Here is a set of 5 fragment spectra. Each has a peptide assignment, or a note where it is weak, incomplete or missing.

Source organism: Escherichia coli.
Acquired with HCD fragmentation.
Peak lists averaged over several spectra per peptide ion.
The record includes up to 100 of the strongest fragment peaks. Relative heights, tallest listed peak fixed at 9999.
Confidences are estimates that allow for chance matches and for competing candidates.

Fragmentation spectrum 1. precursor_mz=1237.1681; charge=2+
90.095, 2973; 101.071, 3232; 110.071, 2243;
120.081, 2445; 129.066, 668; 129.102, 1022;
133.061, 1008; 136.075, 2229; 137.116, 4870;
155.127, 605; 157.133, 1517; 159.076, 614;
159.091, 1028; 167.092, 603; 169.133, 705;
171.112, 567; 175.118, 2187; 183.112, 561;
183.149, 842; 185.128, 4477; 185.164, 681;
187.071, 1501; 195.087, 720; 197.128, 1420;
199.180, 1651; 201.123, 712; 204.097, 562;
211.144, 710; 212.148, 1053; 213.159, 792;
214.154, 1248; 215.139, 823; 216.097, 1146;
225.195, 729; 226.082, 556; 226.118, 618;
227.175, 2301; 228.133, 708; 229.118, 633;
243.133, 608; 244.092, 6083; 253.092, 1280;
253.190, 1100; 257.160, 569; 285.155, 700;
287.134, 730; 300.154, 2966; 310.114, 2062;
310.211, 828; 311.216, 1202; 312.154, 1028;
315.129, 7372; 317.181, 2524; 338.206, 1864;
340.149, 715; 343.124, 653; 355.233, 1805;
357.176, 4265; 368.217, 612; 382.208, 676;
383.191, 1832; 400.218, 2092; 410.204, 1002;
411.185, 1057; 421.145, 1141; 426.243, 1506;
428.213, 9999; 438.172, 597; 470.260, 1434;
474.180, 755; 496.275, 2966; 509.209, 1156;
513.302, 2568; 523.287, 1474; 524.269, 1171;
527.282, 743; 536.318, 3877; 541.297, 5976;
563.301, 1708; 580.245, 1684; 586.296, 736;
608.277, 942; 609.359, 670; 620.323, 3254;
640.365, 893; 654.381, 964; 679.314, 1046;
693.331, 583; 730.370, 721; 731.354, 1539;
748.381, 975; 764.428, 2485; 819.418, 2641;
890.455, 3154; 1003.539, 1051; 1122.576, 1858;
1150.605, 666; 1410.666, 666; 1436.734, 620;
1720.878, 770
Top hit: IADQLIVGGGIANTFIAAQGHDVGK(+8.01) (0.99)
Explained peaks: immonium Q = 101.07, immonium H = 110.07, immonium F = 120.08, y1-H2O+ = 137.12, y1+ = 155.13, a2+ = 157.13, b2+ = 185.13, y2+ = 212.15, internal-GGI = 228.13, internal-GGGI = 285.16, internal-ANT = 287.13, b3+ = 300.15, internal-GHD = 310.11, y3+ = 311.22, internal-ADQ = 315.13, internal-QLI = 355.23, internal-DQL = 357.18, a4+ = 400.22, b4-H2O+ = 410.20, b4-NH3+ = 411.19, y4+ = 426.24, b4+ = 428.21, internal-QGHD = 438.17, internal-DQLI = 470.26, a5+ = 513.30, b5-H2O+ = 523.29, b5-NH3+ = 524.27, b5+ = 541.30, y5+ = 563.30, y6+ = 620.32, b6+ = 654.38, y7-H2O+ = 730.37, y7-NH3+ = 731.35, y7+ = 748.38, y8+ = 819.42, y9+ = 890.46, y10+ = 1003.54, y11+ = 1150.61, y14+ = 1436.73, y18+ = 1720.88

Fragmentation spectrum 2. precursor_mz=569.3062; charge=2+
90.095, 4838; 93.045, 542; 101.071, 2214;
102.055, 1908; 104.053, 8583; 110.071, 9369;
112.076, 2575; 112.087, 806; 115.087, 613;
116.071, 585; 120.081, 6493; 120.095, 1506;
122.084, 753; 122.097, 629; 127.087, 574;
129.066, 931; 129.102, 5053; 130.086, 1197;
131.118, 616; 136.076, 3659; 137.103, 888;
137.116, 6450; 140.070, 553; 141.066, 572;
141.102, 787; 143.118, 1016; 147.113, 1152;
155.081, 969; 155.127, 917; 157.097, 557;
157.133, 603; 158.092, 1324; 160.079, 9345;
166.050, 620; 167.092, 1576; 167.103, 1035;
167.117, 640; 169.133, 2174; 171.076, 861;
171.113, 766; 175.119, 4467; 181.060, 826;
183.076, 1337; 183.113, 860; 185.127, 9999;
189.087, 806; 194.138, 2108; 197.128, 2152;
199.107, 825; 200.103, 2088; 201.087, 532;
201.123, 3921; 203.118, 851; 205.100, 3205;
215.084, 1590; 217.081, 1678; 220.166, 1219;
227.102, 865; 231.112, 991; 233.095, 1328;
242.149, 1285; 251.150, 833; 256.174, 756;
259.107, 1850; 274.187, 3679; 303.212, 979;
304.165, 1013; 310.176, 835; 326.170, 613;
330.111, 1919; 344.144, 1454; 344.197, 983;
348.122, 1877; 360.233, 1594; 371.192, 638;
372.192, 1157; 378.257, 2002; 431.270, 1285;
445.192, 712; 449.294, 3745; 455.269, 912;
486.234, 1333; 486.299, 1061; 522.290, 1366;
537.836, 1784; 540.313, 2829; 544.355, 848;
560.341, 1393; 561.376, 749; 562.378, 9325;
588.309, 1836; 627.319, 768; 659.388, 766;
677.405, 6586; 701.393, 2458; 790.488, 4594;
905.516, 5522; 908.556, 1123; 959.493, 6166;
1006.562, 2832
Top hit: MTDLDLAGK(+8.01)R(+10.01) (0.99)
Explained peaks: immonium M = 104.05, y1-H2O+ = 167.12, y1+ = 185.13, a2+ = 205.10, b2-H2O+ = 215.08, b2+ = 233.10, internal-LAG = 242.15, b3-H2O+ = 330.11, internal-DLD = 344.14, b3+ = 348.12, y3+ = 378.26, internal-TDLD = 445.19, y4+ = 449.29, y5+ = 562.38, y6-H2O+ = 659.39, y6+ = 677.41, y7+ = 790.49, y8+ = 905.52, y9+ = 1006.56

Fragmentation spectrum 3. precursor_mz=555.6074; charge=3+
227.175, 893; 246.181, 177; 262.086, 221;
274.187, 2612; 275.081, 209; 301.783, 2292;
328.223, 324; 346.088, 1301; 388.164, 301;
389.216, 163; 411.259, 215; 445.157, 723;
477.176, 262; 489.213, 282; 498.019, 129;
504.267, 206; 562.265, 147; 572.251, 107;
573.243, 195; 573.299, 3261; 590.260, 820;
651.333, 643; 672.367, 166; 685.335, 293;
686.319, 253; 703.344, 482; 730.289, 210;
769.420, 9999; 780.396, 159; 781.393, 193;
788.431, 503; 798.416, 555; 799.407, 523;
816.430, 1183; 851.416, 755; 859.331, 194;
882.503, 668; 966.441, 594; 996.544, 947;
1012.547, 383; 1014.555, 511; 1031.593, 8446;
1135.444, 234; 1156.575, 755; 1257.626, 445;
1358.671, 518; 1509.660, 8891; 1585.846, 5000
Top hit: LLTT(+79.97)C(+57.02)NIPVPSDVR (0.60); alternatively LLT(+79.97)TC(+57.02)NIPVPSDVR (0.40)
Explained peaks for the leading candidate: b2+ = 227.18, y2+ = 274.19, b3+ = 328.22, internal-C(+57.02)NI = 388.16, y3+ = 389.22, b4-H3PO4+ = 411.26, y5+ = 573.30, y6+ = 672.37, b6-H3PO4+ = 685.34, y7+ = 769.42, b7-H3PO4+ = 798.42, b7-H3PO4+ 13C = 799.41, y8+ = 882.50, y9+ = 996.54, y10+ = 1156.58

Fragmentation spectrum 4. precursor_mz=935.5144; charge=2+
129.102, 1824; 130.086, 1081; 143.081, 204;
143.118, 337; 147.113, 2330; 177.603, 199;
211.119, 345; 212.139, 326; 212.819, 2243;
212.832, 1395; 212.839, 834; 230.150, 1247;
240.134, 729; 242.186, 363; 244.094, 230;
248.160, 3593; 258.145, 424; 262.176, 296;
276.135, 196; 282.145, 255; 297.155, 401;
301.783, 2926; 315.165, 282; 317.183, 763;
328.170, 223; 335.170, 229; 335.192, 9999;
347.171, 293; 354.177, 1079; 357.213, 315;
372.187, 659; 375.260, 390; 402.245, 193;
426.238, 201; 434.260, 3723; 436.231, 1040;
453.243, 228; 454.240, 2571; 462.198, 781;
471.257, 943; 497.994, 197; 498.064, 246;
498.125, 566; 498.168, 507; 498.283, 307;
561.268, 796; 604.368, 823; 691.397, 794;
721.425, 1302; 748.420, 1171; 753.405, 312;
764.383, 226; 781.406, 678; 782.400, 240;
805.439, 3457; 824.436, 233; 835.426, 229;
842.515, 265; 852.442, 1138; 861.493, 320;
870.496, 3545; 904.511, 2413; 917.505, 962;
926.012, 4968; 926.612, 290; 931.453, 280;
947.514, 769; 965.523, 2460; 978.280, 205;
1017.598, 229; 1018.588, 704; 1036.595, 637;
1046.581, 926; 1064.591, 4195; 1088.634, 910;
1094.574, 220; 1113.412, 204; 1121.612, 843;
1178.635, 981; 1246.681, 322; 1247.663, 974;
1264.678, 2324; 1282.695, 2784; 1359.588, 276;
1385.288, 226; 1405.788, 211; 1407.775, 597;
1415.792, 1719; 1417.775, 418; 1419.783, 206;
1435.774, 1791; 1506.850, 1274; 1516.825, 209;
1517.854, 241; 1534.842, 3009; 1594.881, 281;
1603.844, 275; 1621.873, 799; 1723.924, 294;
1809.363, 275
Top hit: EPARPMVAIVGGSK(+43.01)VSTK (0.99)
Explained peaks: y1-H2O+ = 129.10, y1-NH3+ = 130.09, y1+ = 147.11, y2-H2O+ = 230.15, y2+ = 248.16, y3-H2O+ = 317.18, internal-PMV = 328.17, y3+ = 335.19, y4+ = 434.26, b4-H2O+ = 436.23, b4+ = 454.24, a7+ = 753.41, b7-NH3+ = 764.38, b7+ = 781.41, b7+ 13C = 782.40, a8+ = 824.44, b8+ = 852.44, b9-H2O+ = 947.51, b9+ = 965.52, y10+ = 1018.59, a10+ = 1036.60, b10-H2O+ = 1046.58, b10+ = 1064.59, b11+ = 1121.61, b12+ = 1178.64, b13-H2O+ = 1247.66, b17+ = 1723.92

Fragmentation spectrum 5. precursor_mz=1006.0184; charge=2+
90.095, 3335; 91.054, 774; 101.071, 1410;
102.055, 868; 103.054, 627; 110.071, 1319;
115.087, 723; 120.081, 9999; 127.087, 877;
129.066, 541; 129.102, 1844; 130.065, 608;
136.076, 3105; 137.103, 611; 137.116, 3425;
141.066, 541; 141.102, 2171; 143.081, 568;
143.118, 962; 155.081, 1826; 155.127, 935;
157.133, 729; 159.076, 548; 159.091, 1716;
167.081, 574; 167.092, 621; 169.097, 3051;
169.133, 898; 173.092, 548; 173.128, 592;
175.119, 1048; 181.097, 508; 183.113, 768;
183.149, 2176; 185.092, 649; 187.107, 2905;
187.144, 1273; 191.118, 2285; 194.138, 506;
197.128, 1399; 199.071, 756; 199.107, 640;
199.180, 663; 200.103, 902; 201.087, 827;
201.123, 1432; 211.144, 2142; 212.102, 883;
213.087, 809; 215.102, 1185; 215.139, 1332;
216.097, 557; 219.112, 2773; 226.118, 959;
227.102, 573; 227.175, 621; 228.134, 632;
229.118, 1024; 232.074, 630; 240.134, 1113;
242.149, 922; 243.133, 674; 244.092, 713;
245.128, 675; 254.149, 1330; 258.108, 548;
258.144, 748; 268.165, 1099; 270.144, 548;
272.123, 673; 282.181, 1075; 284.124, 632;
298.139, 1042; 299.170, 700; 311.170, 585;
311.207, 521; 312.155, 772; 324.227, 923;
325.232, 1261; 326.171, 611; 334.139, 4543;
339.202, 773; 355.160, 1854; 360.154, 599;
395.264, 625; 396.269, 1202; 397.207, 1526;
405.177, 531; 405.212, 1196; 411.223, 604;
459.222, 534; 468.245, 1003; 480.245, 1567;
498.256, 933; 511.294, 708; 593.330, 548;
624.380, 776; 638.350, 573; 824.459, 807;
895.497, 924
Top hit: FADVAC(+58.01)AGPLLAAELDALGK(+8.01) (0.99)
Explained peaks: immonium E = 102.06, immonium F = 120.08, y1-H2O+ = 137.12, y1+ = 155.13, a2+ = 191.12, y2-H2O+ = 194.14, b2+ = 219.11, internal-AGP = 226.12, internal-ALG = 242.15, internal-GPL = 268.17, internal-AAE = 272.12, internal-PLL = 324.23, y3+ = 325.23, b3+ = 334.14, internal-AGPL = 339.20, internal-PLLA = 395.26, y4+ = 396.27, y5+ = 511.29, y6+ = 624.38, y8+ = 824.46, y9+ = 895.50